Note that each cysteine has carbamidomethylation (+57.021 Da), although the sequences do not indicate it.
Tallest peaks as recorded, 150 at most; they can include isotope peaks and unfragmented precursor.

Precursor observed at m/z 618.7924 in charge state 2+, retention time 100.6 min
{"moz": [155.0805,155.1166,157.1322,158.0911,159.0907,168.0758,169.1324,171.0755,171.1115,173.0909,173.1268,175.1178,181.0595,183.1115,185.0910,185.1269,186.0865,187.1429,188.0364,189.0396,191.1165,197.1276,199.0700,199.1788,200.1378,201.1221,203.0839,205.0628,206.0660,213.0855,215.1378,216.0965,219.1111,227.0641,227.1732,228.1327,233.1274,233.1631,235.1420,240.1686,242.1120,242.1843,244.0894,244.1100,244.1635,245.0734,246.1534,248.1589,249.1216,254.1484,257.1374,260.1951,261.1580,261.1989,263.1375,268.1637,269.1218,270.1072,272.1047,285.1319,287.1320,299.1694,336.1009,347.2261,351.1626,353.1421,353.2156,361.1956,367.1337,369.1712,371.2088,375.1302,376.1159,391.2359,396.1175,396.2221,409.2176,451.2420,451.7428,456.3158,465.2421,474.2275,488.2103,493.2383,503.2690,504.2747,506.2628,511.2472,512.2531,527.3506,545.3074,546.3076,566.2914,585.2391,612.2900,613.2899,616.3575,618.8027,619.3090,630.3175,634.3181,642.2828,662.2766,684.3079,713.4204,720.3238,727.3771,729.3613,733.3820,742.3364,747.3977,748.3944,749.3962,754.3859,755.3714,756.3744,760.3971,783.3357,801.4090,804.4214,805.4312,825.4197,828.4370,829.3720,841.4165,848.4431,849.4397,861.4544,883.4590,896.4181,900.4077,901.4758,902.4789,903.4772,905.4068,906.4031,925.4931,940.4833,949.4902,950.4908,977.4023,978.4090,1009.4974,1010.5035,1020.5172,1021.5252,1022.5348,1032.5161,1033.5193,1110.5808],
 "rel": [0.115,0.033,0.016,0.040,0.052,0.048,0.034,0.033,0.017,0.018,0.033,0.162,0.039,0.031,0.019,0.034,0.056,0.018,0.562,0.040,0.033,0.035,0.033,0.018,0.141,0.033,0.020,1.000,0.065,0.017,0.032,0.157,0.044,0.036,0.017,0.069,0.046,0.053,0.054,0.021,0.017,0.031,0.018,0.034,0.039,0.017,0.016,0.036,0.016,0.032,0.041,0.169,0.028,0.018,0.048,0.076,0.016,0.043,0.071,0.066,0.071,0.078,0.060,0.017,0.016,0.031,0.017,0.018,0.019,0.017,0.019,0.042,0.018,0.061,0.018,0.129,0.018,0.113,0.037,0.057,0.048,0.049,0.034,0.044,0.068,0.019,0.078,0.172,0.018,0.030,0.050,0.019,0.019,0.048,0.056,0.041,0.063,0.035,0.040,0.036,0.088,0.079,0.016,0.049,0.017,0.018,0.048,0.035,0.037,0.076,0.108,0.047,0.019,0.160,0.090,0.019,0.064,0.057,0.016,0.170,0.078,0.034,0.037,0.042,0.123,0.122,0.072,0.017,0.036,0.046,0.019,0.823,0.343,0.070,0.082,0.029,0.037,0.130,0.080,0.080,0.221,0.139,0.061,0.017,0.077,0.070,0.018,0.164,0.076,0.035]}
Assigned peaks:
260.20 y2
391.24 y3
506.26 y4
634.32 y5
747.40 y6
804.42 y7
901.48 y8
451.24 y8++
1032.52 y9
205.06 b2
336.10 b3
242.18 y2-H2O
883.46 y8-H2O
272.10 b3-CH4SO
268.16 int. PGI
299.17 int. GIQ
375.13 int. QDM
396.22 int. PGIQ
511.25 int. PGIQD
642.28 int. PGIQDM
206.07 b2 isotope
261.20 y2 isotope
451.74 y8++ isotope
512.25 int. PGIQD isotope
748.39 y6 isotope
749.40 y6 2nd isotope
805.43 y7 isotope
902.48 y8 isotope
903.48 y8 2nd isotope
1033.52 y9 isotope
What it could be:
- GM(+15.99)MPGIQDMLK - confident
Monoisotopic mass: 1235.5712 Da | Precursor error: -0.8 ppm | Explained intensity: 42% | Cleavages seen: 8 of 10 | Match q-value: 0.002 | Neutral mass: 1235.570 Da | Order taken from the database: G1-M2, L10-K11

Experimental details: The protein sample was treated with trypsin for digestion. Acquisition was done on Q Exactive.